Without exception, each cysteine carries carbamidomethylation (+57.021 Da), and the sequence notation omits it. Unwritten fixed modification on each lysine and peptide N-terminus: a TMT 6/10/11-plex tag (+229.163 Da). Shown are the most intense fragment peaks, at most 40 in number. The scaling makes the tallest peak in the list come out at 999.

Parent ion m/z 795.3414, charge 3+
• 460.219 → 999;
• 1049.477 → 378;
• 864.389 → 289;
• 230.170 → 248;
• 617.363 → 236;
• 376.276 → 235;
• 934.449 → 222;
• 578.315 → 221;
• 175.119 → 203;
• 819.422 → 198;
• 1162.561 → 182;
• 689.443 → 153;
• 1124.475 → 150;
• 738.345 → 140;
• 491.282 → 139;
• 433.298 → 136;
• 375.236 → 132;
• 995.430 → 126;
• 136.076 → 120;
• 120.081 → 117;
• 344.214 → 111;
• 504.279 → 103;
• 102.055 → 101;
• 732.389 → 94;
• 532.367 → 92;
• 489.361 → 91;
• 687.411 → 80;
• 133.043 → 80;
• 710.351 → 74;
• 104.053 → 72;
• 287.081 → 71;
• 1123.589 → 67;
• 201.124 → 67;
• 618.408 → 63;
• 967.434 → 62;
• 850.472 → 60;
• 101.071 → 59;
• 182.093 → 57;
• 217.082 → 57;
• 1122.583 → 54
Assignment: NFSCGS[Phospho]MELDDSDLESLR, 99%
PTMs: phosphorylation on S6
Monoisotopic mass: 2382.9912 Da
Precursor error: +4.7 ppm
Matched intensity: 61%
Bond coverage: 13 of 17
Observed mass: 2383.002 Da
Ion assignments:
ion	m/z
y1	175.119
y3	375.236
y4	504.279
y5	617.363
y6	732.389
y7	819.422
y8	934.449
y9	1049.477
y10	1162.561
b1	344.214
b2	491.282
b3	578.315
b4	738.345
b6-H3PO4	864.389
b7-H3PO4	995.430
b8-H3PO4	1124.475
a4	710.351
internal SL	201.124
internal ES	217.082
imm. E	102.055
imm. M	104.053
imm. F	120.081
imm. C(cam)	133.043
whole tag	230.170

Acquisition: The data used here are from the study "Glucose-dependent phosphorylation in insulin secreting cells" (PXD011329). The sample derives from Rattus norvegicus. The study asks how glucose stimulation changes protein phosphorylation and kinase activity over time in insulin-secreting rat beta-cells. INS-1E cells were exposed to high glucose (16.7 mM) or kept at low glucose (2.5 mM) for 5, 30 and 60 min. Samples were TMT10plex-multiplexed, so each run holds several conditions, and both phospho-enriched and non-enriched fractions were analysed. Recorded for this sample: strain: INS-1E; material: cell lysate; medium: Krebs-Ringer bicarbonate HEPES buffer; extract: TiO2 phosphopeptide-enriched; multiplexed conditions: high glucose 16.7 mM and low glucose 2.5 mM at 5, 30 and 60 min. enzyme=trypsin. The mass spectrometer was LTQ Orbitrap Elite.